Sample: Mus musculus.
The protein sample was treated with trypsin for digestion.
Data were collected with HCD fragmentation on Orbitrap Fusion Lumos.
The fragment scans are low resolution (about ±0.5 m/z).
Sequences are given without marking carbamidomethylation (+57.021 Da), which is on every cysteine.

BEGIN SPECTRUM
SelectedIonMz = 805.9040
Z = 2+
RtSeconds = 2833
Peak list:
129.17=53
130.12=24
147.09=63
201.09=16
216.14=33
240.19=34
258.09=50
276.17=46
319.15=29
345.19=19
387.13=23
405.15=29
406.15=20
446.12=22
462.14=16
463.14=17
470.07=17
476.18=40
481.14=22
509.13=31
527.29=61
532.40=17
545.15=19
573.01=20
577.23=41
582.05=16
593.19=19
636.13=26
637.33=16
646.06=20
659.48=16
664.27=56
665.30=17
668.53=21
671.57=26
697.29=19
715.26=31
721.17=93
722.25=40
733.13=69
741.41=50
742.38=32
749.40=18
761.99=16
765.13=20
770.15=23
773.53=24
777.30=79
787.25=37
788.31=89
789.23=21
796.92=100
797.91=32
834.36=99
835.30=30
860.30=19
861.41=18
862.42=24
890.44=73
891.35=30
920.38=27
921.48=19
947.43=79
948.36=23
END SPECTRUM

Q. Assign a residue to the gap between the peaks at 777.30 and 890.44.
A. Subtraction gives 113.14, which matches the residue mass of leucine or isoleucine (L/I) (113.08).

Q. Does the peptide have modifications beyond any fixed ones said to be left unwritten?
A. Yes; cyclisation to pyroglutamate on the N-terminus.

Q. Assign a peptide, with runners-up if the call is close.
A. (pyro)-QASKEHLLGSTAEEK, confident

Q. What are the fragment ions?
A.
147.09: y1
276.17: y2
387.13: y3-H2O
405.15: y3
476.18: y4
527.29: b5
577.23: y5
664.27: y6 or b6
671.57: y12 2+
721.17: y7
722.25: y7 M+1
777.30: b7
796.92: parent-H2O 2+
834.36: y8
835.30: y8 M+1
862.42: a8
890.44: b8
891.35: b8 M+1
947.43: y9
948.36: y9 M+1

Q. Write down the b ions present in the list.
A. b5, b7 and b8.